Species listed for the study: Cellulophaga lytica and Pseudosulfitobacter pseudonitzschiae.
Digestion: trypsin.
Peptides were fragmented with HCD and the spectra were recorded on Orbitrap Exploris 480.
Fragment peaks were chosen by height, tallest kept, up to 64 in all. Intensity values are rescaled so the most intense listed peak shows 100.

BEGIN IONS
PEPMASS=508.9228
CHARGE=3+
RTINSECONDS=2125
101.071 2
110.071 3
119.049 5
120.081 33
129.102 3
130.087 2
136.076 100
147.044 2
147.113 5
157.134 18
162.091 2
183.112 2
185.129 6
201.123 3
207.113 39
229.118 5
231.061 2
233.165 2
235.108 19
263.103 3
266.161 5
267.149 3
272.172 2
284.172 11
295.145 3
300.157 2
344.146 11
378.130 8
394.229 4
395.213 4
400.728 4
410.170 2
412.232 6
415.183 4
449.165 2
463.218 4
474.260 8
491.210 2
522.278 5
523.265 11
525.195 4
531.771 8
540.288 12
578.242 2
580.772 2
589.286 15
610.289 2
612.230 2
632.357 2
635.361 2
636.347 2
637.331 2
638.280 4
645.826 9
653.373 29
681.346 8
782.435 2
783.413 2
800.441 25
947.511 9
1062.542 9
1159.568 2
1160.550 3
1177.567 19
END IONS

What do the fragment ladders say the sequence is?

At charge 3+, a precursor m/z of 508.9228 gives a neutral mass of 1523.747 Da.

Start at 19.018 (water plus a proton) and follow the y series from the C-terminus:
y1 147.113: +128.095 = K
y2 284.172: +137.059 = H
y3 412.232: +128.060 = Q
y4 540.288: +128.056 = Q
y5 653.373: +113.085 = L/I
y6 800.441: +147.068 = F
y7 947.511: +147.070 = F
y8 1062.542: +115.031 = D
y9 1177.567: +115.025 = D
Interval from the last y ion to the full peptide (MH+): 347.19 = a gap, not read here

b series, read from the N-terminus, starting from a proton (1.007):
b2 235.108: +234.101 = a gap (could be A + Y, or F + S, or H + P, in either order)
b4 463.218: +228.110 = a gap (could be D + L/I, or E + V, or M + P, in either order)
b5 578.242: +115.024 = D

Across the two ladders, b 235.108 to the complement of y 1177.567: 113.09 = L/I

What the steps support is <234.101>LDDFFLQQHK; they leave the rest open. Any L could be I.

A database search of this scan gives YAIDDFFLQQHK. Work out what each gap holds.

234.101 = YA (calculated 234.100)
Peptide mass: 1523.741 Da (calculated).

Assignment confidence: 0.99
Matched peaks: 136.076 (immonium Y); 207.113 (a2); 120.081 (immonium F); 653.373 (y5); 800.441 (y6); 1177.567 (y9); 235.108 (b2); 157.134 (int. AI-CO); 589.286 (y9++); 540.288 (y4); 523.265 (y4-NH3); 344.146 (int. IDD); 284.172 (y2); 1062.542 (y8); 947.511 (y7); 645.826 (y10++); 378.130 (int. DDF); 681.346 (y11++); 474.260 (y7++); 531.771 (y8++); 185.129 (int. AI); 412.232 (y3); 522.278 (y4-H2O); 147.113 (y1); 266.161 (y2-H2O); 229.118 (int. ID); 415.183 (int. AIDD); 525.195 (int. DDFF); 463.218 (b4); 400.728 (y6++); 110.071 (immonium H); 1160.550 (y9-NH3); 129.102 (y1-H2O); 201.123 (int. ID-CO); 263.103 (int. DF); 267.149 (y2-NH3); 295.145 (int. FF); 231.061 (int. DD); 130.087 (y1-NH3); 783.413 (y6-NH3); 410.170 (int. DFF); 578.242 (b5); 636.347 (y5-NH3); 101.071 (immonium Q); 1159.568 (y9-H2O); 580.772 (y9-NH3++); 300.157 (int. AID)